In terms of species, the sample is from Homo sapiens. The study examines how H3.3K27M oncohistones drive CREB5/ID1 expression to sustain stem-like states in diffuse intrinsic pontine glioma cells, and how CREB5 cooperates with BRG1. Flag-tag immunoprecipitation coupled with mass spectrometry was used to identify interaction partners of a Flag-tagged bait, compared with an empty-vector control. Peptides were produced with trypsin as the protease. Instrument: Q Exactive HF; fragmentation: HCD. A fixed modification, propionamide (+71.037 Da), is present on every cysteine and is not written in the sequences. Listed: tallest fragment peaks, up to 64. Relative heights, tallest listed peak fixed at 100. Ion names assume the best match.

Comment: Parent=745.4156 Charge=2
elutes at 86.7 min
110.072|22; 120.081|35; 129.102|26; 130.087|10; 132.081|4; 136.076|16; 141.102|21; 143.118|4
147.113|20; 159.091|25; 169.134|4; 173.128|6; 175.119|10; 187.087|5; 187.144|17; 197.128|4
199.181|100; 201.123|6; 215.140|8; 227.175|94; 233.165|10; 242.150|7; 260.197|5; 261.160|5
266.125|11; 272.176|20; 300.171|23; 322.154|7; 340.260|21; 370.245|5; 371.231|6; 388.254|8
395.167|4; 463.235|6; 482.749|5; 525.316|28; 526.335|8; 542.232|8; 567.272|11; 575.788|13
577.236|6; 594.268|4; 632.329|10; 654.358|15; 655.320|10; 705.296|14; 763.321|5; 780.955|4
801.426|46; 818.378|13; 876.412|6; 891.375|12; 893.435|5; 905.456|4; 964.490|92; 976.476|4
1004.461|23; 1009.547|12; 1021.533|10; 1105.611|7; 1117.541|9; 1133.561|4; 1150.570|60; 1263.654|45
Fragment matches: 147.113 is y1, 260.197 is y2, 388.254 is y3, 525.316 is y4, 654.358 is y5, 801.426 is y6, 964.490 is y7, 482.749 is y7(2+), 1150.570 is y8, 575.788 is y8(2+), 1263.654 is y9, 632.329 is y9(2+), 227.175 is b2, 340.260 is b3, 526.335 is b4, 129.102 is y1-18, 130.087 is y1-17, 370.245 is y3-18, 371.231 is y3-17, 567.272 is y8-17(2+), 199.181 is a2, 242.150 is internal QL, 266.125 is internal HQ, 272.176 is internal LW-28, 300.171 is internal LW, 395.167 is internal EHQ, 463.235 is internal LWY, 110.072 is imm(H), 120.081 is imm(F), 136.076 is imm(Y), 159.091 is imm(W)
Assignment: LILWYFEHQLK
Reliability: 99%
PTMs: none | Formula: C75H108N16O16 | Precursor error: +2.5 ppm | Bond coverage: 9 of 10 | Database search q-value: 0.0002 | From protein: CCAAT/enhancer-binding protein zeta (CEBPZ, Q03701) | Species: Homo sapiens | Measured neutral mass: 1488.817 Da | Order not shown by the fragments: none